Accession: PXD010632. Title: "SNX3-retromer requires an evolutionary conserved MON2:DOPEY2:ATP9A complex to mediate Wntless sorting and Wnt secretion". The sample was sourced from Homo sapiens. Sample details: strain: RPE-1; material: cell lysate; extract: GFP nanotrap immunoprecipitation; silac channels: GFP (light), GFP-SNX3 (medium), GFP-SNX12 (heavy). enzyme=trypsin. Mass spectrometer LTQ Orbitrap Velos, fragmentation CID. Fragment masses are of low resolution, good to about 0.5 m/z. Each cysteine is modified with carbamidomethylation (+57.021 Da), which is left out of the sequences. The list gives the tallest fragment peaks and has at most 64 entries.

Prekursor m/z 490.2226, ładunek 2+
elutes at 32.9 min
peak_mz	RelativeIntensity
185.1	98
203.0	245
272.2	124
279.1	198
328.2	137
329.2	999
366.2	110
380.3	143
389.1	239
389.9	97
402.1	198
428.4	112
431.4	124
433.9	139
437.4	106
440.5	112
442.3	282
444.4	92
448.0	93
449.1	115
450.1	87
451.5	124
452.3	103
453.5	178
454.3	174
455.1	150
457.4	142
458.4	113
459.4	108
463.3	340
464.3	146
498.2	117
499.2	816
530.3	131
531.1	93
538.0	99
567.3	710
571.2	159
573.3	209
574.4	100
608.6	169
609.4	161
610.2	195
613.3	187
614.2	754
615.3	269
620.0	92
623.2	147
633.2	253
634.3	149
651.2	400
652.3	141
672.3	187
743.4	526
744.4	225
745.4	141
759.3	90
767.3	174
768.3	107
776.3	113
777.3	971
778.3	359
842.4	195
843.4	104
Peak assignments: 185.1 y1, 203.0 b2, 272.2 y2, 329.2 y3, 366.2 b3, 442.3 y4, 499.2 y5, 538.0 b5, 614.2 y6, 615.3 y6 iso1, 633.2 b6-H2O, 651.2 b6, 652.3 b6 iso1, 759.3 y7-H2O, 777.3 y7, 778.3 y7 iso1
Top hit: SDYDGIGSR(+10)
Confidence: 99%
Modifications: a heavy SILAC label on R9
Calculated monoisotopic mass: 978.4282 Da
Error: +2.5 ppm
Bond coverage: 7 of 8
From protein: ATP-dependent RNA helicase DDX3X (DDX3X, O00571)
Location: 102-110
Stretches of unproven order: S1-D2